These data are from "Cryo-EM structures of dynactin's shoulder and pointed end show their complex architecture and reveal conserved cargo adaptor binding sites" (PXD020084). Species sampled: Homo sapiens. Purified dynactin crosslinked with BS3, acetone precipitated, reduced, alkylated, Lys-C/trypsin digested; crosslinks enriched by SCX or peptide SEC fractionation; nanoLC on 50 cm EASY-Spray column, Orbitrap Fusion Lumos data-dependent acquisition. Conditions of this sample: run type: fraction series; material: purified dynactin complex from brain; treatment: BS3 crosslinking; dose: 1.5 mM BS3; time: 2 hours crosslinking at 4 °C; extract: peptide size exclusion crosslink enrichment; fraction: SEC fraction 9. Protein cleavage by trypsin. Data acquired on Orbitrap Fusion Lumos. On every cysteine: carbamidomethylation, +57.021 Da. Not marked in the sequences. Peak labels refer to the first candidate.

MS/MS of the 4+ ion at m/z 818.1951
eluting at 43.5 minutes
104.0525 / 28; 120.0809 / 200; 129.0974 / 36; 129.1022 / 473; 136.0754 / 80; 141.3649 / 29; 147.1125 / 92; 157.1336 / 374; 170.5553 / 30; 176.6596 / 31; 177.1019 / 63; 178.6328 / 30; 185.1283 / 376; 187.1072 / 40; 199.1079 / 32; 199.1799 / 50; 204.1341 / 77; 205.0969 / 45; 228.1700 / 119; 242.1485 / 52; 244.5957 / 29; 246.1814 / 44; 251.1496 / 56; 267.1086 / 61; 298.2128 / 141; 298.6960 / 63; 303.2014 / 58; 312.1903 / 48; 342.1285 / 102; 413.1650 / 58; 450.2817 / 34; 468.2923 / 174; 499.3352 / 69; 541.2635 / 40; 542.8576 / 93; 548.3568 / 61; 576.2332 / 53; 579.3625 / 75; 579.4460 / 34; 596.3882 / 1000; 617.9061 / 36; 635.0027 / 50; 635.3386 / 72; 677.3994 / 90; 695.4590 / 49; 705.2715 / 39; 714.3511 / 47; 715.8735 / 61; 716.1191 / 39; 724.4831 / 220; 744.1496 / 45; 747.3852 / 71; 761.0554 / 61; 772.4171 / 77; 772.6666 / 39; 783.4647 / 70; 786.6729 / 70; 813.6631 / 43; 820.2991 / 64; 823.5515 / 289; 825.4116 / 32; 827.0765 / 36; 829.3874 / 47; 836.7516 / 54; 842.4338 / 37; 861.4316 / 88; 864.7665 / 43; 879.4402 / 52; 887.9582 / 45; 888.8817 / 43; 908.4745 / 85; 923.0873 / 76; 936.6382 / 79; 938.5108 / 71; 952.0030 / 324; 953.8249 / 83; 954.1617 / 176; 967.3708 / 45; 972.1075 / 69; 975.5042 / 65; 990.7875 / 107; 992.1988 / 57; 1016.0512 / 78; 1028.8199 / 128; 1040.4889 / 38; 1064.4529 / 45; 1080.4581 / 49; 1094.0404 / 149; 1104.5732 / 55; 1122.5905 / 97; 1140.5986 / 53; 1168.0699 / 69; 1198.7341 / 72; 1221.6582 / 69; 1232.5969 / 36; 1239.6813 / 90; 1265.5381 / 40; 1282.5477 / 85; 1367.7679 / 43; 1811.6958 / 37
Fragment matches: y1 +K (147.1125) | y4 +PVR (499.3352) | y5 +P (596.3882) | y5²⁺ (298.6960) | y6 +K (724.4831) | y7 +V (823.5515) | y8 +I (936.6382) | y10 +DF (1198.7341) | y16²⁺ (952.0030) | y16³⁺ (635.0027) | y17²⁺ +K (1016.0512) | y24³⁺ (953.8249) | b2 +IA (185.1283) | b3 +I (298.2128) | b5 +LH (548.3568) | b6 +E (677.3994) | b8 +NF (938.5108) | b10 +TT (1140.5986) | b11 +V (1239.6813) | b12 +K (1367.7679) | b19²⁺ (1094.0404) | y1-H2O (129.1022) | y5-NH3 (579.3625) | b10-H2O (1122.5905) | b11-H2O (1221.6582) | a2 (157.1336) | VK internal (228.1700) | LH internal (251.1496) | HE internal (267.1086) | PED internal (342.1285) | PEDA internal (413.1650) | PPVR internal (450.2817) | PEDAY internal (576.2332) | PEDAYE internal (705.2715) | F immonium (120.0809) | Y immonium (136.0754) | y16³⁺+i (635.3386) | y24³⁺+i (954.1617)
Best match: IAILHENFTTVKPEDAYEDFIVKPPVRK, very high
Molecular formula: C152H237N37O43 | Error: +0.5 ppm | Explained intensity: 62% | Backbone bonds with an ion: 17 of 27 | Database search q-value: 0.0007 | Species: Homo sapiens | Observed mass: 3268.751 Da